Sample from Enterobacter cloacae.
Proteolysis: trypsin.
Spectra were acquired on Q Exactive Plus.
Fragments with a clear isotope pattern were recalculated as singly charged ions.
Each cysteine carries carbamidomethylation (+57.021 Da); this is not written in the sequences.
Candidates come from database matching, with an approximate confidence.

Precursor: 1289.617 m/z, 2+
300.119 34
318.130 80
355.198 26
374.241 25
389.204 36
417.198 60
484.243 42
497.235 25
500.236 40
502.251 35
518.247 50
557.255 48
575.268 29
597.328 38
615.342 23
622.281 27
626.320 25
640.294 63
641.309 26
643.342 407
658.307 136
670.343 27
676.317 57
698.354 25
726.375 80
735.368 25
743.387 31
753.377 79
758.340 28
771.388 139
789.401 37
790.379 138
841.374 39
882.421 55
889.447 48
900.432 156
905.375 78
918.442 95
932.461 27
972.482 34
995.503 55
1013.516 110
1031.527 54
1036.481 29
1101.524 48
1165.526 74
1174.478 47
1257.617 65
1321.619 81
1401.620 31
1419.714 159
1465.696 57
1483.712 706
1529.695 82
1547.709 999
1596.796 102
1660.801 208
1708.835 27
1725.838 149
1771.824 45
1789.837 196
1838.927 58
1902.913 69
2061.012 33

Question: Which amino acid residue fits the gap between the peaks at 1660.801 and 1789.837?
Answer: The match is glutamate (E): gap 129.036, residue mass 129.043.

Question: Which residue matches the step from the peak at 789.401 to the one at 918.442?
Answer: Observed difference: 129.041. Matching residue: glutamate (E). Residue mass: 129.043.

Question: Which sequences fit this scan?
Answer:
1. TTDVTGTIELPEGVEM[Oxidation]VM[Oxidation]PGDNIK, 0.99

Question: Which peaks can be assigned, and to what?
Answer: 374.241 = y3 | 643.342 = y6 | 790.379 = y7 | 889.447 = y8 | 1036.481 = y9 | 1165.526 = y10 | 1321.619 = y12 | 1547.709 = y14 | 1660.801 = y15 | 1789.837 = y16 | 1902.913 = y17 | 318.130 = b3 | 417.198 = b4 | 518.247 = b5 | 575.268 = b6 | 676.317 = b7 | 789.401 = b8 | 918.442 = b9 | 1031.527 = b10 | 1257.617 = b12 | 626.320 = y6-NH3 | 726.375 = y7-CH4SO | 972.482 = y9-CH4SO | 1101.524 = y10-CH4SO | 1483.712 = y14-CH4SO | 1529.695 = y14-H2O | 1596.796 = y15-CH4SO | 1725.838 = y16-CH4SO | 1771.824 = y16-H2O | 1838.927 = y17-CH4SO | 300.119 = b3-H2O | 500.236 = b5-H2O | 557.255 = b6-H2O | 658.307 = b7-H2O | 771.388 = b8-H2O | 900.432 = b9-H2O | 1013.516 = b10-H2O | 389.204 = a4 | 497.235 = int(PGDNI)

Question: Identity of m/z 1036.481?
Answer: m/z 1036.481 is identified as y9, representing the last 9 residues (MVMPGDNIK), charge 1+.